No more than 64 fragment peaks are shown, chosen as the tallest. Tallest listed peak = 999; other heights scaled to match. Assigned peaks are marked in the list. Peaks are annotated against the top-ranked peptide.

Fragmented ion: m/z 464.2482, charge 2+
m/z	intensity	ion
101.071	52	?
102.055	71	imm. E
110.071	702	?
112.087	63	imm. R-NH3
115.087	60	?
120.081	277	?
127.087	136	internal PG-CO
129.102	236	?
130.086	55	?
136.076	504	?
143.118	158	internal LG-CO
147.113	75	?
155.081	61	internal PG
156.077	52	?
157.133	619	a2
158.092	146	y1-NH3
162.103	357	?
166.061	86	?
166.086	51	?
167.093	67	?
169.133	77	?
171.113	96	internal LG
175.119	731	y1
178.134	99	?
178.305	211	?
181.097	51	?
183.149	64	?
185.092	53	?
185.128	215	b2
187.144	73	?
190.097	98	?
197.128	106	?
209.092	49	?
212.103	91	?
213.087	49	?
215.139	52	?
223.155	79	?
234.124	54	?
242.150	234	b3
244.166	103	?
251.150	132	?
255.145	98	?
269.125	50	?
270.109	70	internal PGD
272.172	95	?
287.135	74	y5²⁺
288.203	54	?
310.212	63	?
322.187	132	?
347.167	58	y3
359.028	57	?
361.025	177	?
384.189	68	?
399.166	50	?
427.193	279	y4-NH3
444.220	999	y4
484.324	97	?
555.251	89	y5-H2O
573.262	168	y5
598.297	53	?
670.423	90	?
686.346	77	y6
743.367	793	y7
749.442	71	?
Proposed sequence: ALGLEPGDR
Confidence: very strong, 99%
Error: -0.3 ppm
From protein: Medium-chain acyl-CoA ligase ACSF2, mitochondrial (O3P69_000400, A0AAW0UW32)
Location: 112-120
Protein's organism: Scylla paramamosain
Measured neutral mass: 926.482 Da
Termini: one end was not made by the enzyme

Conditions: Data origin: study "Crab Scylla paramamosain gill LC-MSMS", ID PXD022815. In terms of species, the sample is from Scylla paramamosain. Digestion protease: trypsin. Note that the data were acquired on Orbitrap Fusion Lumos with HCD fragmentation.